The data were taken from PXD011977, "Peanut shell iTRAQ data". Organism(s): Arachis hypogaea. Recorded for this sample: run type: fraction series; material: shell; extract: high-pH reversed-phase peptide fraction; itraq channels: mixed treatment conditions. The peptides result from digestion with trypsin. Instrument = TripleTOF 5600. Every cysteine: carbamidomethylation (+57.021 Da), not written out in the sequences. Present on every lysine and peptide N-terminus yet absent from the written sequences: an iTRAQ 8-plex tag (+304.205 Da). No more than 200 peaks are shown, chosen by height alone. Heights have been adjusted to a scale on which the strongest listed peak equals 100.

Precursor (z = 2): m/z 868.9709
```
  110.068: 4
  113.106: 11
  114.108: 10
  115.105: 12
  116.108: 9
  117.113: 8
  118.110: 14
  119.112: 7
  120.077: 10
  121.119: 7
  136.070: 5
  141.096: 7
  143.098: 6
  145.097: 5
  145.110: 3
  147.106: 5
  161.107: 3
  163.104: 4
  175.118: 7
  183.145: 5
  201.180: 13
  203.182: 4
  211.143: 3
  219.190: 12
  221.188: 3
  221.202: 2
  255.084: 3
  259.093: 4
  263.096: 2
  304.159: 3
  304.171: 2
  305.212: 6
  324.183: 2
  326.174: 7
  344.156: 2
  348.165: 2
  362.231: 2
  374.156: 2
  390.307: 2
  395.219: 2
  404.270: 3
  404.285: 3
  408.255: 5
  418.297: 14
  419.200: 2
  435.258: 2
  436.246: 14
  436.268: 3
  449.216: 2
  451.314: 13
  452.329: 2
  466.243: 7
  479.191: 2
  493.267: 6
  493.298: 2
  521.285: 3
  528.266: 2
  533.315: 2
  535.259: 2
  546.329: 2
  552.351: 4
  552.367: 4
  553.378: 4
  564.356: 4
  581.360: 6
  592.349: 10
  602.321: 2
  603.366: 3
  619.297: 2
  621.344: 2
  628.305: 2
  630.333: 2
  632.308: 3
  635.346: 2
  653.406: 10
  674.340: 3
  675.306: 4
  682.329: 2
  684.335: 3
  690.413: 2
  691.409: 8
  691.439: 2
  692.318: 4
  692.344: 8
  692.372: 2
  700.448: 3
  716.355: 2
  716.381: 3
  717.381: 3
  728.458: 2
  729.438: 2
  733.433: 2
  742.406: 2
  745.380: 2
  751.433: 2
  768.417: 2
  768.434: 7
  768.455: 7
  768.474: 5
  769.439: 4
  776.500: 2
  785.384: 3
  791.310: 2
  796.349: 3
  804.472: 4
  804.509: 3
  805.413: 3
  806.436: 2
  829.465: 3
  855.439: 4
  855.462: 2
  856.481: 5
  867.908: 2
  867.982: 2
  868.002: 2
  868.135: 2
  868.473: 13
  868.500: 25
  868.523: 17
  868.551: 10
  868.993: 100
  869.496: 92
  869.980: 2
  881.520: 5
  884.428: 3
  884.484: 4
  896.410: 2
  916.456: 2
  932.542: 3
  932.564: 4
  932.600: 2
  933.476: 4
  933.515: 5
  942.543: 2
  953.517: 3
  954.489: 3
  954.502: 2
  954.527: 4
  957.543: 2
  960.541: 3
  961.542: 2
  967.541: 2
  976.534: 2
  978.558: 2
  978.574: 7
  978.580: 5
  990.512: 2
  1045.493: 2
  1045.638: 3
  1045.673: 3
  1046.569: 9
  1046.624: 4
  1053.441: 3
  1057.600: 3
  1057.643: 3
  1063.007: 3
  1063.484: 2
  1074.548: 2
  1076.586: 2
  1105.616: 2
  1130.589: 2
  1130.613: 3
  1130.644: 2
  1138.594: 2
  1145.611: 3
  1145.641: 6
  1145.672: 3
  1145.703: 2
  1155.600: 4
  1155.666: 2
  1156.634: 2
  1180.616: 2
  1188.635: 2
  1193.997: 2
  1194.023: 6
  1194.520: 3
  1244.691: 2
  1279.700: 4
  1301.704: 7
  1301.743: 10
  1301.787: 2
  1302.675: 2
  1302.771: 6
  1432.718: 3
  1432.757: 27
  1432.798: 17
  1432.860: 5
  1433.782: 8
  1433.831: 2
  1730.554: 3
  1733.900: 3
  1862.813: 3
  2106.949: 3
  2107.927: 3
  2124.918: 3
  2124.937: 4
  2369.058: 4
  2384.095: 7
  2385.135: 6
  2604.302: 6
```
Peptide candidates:
1. MGVVLQLPEGSFR (99%)
Modifications: only the fixed ones | Molecular formula: C71[13C]7H129N20[15N]O21S | Monoisotopic mass: 1735.9598 Da | Precursor mass error: -18.7 ppm | Matched intensity: 37% | Backbone bonds with an ion: 9 of 12 | Species: Arachis hypogaea | Measured neutral mass: 1735.927 Da | Order taken from the database: P8-E9, G10-F12
Assignments:
- 113.106: reporter ion
- 114.108: reporter ion
- 115.105: reporter ion
- 116.108: reporter ion
- 117.113: reporter ion
- 118.110: reporter ion
- 119.112: reporter ion
- 121.119: reporter ion
- 175.118: y1
- 305.212: intact tag
- 408.255: a1
- 436.246: b1
- 449.216: y4-17
- 466.243: y4
- 493.267: b2
- 564.356: a3
- 592.349: b3
- 675.306: y6-17
- 691.409: b4
- 692.344: y6
- 776.500: a5
- 804.509: b5
- 805.413: y7
- 868.993: precursor^2+
- 869.496: precursor^2+ M+1
- 916.456: y8-17
- 932.564: b6
- 933.476: y8
- 1045.638: b7
- 1046.569: y9
- 1145.641: y10
- 1244.691: y11
- 1301.704: y12